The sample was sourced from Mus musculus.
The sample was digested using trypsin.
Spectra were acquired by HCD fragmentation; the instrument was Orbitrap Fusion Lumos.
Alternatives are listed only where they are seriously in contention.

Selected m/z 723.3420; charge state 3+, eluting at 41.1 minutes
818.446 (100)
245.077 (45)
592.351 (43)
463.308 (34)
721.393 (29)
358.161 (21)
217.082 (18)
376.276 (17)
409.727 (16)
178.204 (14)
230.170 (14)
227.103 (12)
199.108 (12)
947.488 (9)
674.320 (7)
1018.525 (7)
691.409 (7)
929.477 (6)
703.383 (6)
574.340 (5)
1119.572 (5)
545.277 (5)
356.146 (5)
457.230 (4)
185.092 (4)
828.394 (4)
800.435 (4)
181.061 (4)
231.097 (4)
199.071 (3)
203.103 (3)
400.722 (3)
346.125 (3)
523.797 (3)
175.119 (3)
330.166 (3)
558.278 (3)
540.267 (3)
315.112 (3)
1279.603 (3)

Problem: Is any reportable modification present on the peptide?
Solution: Yes. What should be reported: carbamidomethylation on C9 and a TMT 6/10/11-plex tag on K17.

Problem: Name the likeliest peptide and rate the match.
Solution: DEIVTTTEC(cam)TAEPEESK(tmt) [99%]

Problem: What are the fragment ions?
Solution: 376.28 = y1 +K(tmt), 463.31 = y2 +S, 592.35 = y3 +E, 721.39 = y4 +E, 818.45 = y5 +P, 409.73 = y5++, 947.49 = y6 +E, 1018.53 = y7 +A, 1119.57 = y8 +T, 1279.60 = y9 +C(cam), 245.08 = b2 +DE, 358.16 = b3 +I, 457.23 = b4 +V, 558.28 = b5 +T, 574.34 = y3-H2O, 703.38 = y4-H2O, 800.44 = y5-H2O, 400.72 = y5-H2O++, 929.48 = y6-H2O, 540.27 = b5-H2O, 217.08 = a2, 330.17 = a3, 185.09 = int. TT-H2O, 199.11 = int. EP-CO, 203.10 = int. TT, 227.10 = int. EP, 231.10 = int. TE, 346.13 = int. EES, 356.15 = int. EPE, 230.17 = tag ion

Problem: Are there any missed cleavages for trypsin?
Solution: None.

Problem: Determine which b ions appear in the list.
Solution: b2, b3, b4 and b5.

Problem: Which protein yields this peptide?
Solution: Polymeric immunoglobulin receptor (Pigr, O70570), residues 720 to 736.